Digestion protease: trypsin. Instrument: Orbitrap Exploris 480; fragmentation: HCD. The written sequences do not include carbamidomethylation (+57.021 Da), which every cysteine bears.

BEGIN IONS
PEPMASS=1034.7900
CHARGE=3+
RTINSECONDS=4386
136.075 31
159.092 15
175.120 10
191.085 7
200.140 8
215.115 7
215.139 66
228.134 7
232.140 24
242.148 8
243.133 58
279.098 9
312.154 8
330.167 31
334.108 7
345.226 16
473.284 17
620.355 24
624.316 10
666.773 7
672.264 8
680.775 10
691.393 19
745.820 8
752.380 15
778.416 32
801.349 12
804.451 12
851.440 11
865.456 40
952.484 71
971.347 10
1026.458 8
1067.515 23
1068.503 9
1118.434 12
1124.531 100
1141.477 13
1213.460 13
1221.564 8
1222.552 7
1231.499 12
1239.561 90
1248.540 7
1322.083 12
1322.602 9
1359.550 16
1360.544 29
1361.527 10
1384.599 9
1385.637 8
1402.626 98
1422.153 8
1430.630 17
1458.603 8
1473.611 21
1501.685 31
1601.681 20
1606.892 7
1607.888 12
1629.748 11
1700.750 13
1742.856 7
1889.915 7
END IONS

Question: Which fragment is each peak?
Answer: 136.075 immonium Y, 175.120 y1, 200.140 internal QV-28, 215.115 y2-17, 215.139 a2, 228.134 internal QV, 232.140 y2, 243.133 b2, 279.098 internal YD, 312.154 b3-18, 330.167 b3, 334.108 internal SMD, 345.226 y3, 473.284 y4, 620.355 y5, 624.316 internal PHEFL, 672.264 b6-18, 680.775 b11(2+), 691.393 y6, 752.380 internal PHEFLQ, 778.416 y7, 801.349 b13(2+), 865.456 y8, 952.484 y9, 1067.515 y10, 1124.531 y11, 1213.460 b10, 1221.564 y12-18, 1222.552 y12-17, 1239.561 y12, 1360.544 b11, 1384.599 y13-18, 1402.626 y13, 1430.630 y25(2+), 1473.611 b12, 1501.685 y14, 1601.681 b13, 1629.748 y15, 1700.750 b14, 1742.856 y16, 1889.915 y17

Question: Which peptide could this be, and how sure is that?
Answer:
1) LESMDNCPHEFLQVYDGDSSSAFQLGR	very high, 99%

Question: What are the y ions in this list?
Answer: y1, y2, y3, y4, y5, y6, y7, y8, y9, y10, y11, y12, y13, y14, y15, y16, y17 and y25.

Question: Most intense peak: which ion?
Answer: m/z 1124.531 = y11; the last 11 residues (GDSSSAFQLGR), charge 1+.

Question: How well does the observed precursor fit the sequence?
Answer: The m/z should be 1034.7904 in theory, so the error is -0.4 ppm.

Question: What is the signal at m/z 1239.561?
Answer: m/z 1239.561 is assigned as y12, that is, the last 12 residues (DGDSSSAFQLGR), charge 1+.